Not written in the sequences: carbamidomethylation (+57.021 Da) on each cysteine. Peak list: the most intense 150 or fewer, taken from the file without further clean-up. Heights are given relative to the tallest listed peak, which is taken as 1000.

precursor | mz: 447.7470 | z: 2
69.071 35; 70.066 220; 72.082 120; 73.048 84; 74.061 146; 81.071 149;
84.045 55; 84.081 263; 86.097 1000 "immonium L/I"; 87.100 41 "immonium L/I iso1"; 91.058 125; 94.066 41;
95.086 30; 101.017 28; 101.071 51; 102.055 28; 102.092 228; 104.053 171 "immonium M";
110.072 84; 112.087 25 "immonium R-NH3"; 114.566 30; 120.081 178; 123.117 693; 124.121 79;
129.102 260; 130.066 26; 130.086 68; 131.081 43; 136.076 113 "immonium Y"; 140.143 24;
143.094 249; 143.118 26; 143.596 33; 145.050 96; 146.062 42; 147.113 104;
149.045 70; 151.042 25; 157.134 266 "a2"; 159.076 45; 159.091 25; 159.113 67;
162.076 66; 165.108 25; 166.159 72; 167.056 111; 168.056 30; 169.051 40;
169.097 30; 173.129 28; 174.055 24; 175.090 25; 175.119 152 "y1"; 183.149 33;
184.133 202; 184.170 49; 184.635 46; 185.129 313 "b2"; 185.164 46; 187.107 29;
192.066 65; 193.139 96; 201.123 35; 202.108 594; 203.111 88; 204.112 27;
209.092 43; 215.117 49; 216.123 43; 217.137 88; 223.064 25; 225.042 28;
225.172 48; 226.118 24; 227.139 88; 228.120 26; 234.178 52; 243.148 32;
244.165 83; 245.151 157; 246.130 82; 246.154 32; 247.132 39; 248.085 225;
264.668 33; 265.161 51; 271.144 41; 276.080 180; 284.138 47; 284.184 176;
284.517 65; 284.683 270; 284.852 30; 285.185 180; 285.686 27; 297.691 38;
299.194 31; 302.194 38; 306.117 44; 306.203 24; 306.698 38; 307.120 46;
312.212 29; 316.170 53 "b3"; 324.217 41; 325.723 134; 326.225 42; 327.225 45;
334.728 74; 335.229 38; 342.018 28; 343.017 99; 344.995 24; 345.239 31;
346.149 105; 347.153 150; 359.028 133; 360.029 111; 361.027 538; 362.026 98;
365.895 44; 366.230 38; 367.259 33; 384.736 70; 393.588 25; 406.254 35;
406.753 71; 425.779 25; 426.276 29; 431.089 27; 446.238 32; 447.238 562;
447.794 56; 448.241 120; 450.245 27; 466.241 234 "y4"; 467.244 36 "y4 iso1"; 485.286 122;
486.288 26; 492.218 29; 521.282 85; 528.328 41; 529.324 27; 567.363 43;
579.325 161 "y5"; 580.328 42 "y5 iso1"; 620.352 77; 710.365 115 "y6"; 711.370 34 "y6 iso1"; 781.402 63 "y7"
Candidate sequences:
1. IAMLGYAR (prob. 98%)
PTMs: none; Formula: C40H67N11O10S; Calculated monoisotopic mass: 893.4793 Da; Backbone bonds with an ion: 5 of 7; Residues the ladder does not order: G5-A7

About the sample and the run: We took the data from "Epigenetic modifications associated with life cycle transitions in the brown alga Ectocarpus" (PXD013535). The analysed material came from Ectocarpus siliculosus. Sample details: strain: Ec32; material: histones from isolated nuclei; extract: acid-extracted histones, SDS-PAGE gel band, protease digest. Peptides were generated by digestion with trypsin. For these measurements the instrument was Q Exactive HF-X and fragmentation was done by HCD.